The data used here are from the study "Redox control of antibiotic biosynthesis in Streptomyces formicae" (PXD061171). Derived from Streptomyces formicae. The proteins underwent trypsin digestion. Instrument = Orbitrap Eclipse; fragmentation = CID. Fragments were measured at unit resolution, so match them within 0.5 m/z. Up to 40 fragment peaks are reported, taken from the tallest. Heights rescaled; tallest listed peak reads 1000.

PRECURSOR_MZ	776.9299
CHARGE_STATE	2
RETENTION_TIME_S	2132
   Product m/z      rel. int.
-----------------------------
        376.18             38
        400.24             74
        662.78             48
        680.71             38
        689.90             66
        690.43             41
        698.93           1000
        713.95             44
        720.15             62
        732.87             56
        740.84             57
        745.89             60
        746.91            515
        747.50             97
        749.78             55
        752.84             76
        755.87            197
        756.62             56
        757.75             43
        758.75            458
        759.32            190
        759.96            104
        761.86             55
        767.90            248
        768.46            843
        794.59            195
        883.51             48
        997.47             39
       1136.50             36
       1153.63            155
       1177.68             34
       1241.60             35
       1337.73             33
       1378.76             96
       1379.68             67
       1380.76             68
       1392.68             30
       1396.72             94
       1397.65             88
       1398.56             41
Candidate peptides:
* (tmtpro)-ASSAYVNRPQR (99%)
Modifications: a TMTpro tag on the N-terminus
Formula: C60[13C]7H110N20[15N]2O20
Mass error: +0.7 ppm
Share of listed intensity explained: 15%
Species: Streptomyces formicae
Observed mass: 1551.845 Da
Order not shown by the fragments: S2-V6, P9-Q10
Annotated peaks:
376.18: b1+
400.24: y3+
767.90: prec-H2O++
883.51: b6+
997.47: b7+
1136.50: b8-NH3+
1153.63: b8+
1177.68: y10+
1378.76: b10+
1379.68: b10+ isotope